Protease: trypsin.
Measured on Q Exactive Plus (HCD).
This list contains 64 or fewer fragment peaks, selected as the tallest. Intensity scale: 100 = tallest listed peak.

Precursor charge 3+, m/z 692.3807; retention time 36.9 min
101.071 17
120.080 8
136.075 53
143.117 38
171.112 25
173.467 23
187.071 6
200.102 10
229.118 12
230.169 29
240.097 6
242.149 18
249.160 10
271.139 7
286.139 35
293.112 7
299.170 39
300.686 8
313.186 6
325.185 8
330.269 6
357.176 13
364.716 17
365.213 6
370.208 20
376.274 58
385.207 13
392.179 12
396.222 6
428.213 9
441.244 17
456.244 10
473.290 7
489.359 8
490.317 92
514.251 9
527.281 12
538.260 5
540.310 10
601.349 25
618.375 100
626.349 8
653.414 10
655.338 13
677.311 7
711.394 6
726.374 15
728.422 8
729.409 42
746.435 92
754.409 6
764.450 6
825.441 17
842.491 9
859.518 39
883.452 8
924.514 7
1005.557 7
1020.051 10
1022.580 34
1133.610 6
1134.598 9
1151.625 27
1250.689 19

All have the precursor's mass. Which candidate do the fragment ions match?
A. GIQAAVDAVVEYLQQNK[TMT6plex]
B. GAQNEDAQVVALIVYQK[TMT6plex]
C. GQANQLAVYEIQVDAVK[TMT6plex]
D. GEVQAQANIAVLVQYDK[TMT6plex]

Candidate A. Matched b and y ions per candidate: 17 for A, 1 for B, 1 for C and 4 for D.

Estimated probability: 99%
Marked peaks: y1 (376.274) | y2 (490.317) | y3 (618.375) | y4 (746.435) | y5 (859.518) | y6 (1022.580) | y7 (1151.625) | y8 (1250.689) | b2 (171.112) | b3 (299.170) | b4 (370.208) | b5 (441.244) | b6 (540.310) | b7 (655.338) | b8 (726.374) | b9 (825.441) | b10 (924.514) | y2-NH3 (473.290) | y3-NH3 (601.349) | y4-H2O (728.422) | y4-NH3 (729.409) | y5-NH3 (842.491) | y6-NH3 (1005.557) | y7-H2O (1133.610) | y7-NH3 (1134.598) | a2 (143.117) | internal DA (187.071) | internal QA (200.102) | internal VE (229.118) | internal IQ (242.149) | internal QAA (271.139) | internal AVD (286.139) | internal EY (293.112) | internal IQA (313.186) | internal AAVD (357.176) | internal VDAV (385.207) | internal VEY (392.179) | Imm-Q (101.071) | Imm-Y (136.075) | tag ion (230.169)